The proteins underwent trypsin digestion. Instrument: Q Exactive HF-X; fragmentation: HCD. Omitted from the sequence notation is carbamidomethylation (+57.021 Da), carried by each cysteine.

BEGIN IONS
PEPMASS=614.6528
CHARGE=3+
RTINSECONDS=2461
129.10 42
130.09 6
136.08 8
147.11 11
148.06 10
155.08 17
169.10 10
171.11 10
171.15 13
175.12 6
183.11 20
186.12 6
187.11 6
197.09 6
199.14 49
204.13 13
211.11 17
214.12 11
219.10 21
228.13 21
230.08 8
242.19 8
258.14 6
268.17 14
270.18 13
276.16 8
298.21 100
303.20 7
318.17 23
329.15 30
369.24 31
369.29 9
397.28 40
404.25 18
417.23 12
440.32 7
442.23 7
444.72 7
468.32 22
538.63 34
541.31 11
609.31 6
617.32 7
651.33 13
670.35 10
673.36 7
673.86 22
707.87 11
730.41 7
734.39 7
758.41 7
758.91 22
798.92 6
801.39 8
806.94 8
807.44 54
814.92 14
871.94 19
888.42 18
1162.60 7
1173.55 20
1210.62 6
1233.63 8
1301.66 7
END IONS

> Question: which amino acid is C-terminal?
That is lysine (K).

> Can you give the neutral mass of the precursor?
With 1.00728 as the proton mass, (m/z − 1.00728) × 3 = 1840.937 Da.

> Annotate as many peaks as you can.
* 147.11 = y1 +K
* 204.13 = y2 +G
* 303.20 = y3 +V
* 404.25 = y4 +T
* 670.35 = y6 +EH
* 801.39 = y7 +M
* 888.42 = y8 +S
* 444.72 = y8(2+)
* 1173.55 = y11 +GEV
* 707.87 = y13(2+) +LK
* 814.92 = y15(2+) +DV
* 871.94 = y16(2+) +N
* 214.12 = b2 +VN
* 329.15 = b3 +D
* 651.33 = b12(2+)
* 129.10 = y1-H2O
* 130.09 = y1-NH3
* 187.11 = y2-NH3
* 197.09 = b2-NH3
* 186.12 = a2
* 258.14 = int TVG
* 442.23 = int NDVL

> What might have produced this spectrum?
1. VNDVLKGEVSMEHTVGK: 99%

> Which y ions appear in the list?
y1, y2, y3, y4, y6, y7, y8, y11, y13, y15 and y16.

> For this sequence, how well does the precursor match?
Theoretical m/z = 614.6524, thus error = +0.7 ppm.

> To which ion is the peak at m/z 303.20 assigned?
The peak at m/z 303.20 is y3: the last 3 residues (VGK), charge 1+.

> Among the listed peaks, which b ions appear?
b2, b3 and b12.